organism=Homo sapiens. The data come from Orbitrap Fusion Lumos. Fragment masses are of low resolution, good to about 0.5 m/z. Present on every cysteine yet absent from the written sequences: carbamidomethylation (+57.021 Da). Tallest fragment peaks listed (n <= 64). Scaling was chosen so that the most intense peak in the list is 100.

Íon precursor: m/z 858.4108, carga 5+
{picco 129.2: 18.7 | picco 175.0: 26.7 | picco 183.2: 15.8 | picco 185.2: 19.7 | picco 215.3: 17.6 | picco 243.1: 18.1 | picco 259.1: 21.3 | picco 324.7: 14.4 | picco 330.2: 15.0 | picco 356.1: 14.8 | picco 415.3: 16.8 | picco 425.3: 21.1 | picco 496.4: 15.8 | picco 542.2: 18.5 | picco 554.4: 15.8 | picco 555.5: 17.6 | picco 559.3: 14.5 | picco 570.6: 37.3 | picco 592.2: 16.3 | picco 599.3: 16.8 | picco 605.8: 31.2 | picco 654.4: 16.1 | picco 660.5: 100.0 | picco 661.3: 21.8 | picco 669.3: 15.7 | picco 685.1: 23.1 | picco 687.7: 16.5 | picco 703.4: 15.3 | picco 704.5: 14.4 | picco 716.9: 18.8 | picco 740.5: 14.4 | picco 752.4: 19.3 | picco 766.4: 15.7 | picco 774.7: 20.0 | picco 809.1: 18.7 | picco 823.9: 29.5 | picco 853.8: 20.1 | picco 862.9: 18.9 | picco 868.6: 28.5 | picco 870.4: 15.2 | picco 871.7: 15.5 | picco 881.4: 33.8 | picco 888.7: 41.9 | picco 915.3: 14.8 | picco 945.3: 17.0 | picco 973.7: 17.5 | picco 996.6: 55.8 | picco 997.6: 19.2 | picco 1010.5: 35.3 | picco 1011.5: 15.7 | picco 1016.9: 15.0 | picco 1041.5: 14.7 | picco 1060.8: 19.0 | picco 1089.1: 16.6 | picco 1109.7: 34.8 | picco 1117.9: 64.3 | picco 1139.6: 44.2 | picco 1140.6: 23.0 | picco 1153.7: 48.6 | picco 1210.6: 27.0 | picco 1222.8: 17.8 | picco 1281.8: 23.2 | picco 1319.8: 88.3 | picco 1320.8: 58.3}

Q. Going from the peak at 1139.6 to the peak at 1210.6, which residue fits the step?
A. The spacing comes out at 71.0. That corresponds to alanine (A), residue mass 71.0.

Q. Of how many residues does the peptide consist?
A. Number of residues: 41.

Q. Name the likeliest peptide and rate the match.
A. KDS(+79.97)LDLEEEAASGASSALEAGGSSGLEDVLPLLQQADELHR
Conf.: firm, 98%
Other contenders: n/a

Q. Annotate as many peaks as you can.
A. y3 at 425.3; y4 at 554.4; y9++ at 555.5; b9++ at 570.6; b10++ at 605.8; b6-H3PO4 at 654.4; y11++ at 660.5; y5 at 669.3; b12++ at 685.1; y6 at 740.5; b6 at 752.4; y7 at 868.6; b17++ at 871.7; b7 at 881.4; y15++ at 888.7; y16++ at 945.3; y17++ at 973.7; y8 at 996.6; y8 isotope at 997.6; b8 at 1010.5; b8 isotope at 1011.5; b9-H3PO4 at 1041.5; y19++ at 1060.8; y20++ at 1089.1; y9 at 1109.7; y21++ at 1117.9; b9 at 1139.6; b9 isotope at 1140.6; b10 at 1210.6; y10 at 1222.8; y11 at 1319.8; y11 isotope at 1320.8

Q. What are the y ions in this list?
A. y3, y4, y5, y6, y7, y8, y9, y10, y11, y15, y16, y17, y19, y20 and y21.

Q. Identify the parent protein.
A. Regulator of microtubule dynamics protein 3 (RMDN3, Q96TC7), residues 210 to 250.

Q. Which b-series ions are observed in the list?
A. b6, b7, b8, b9, b10, b12 and b17.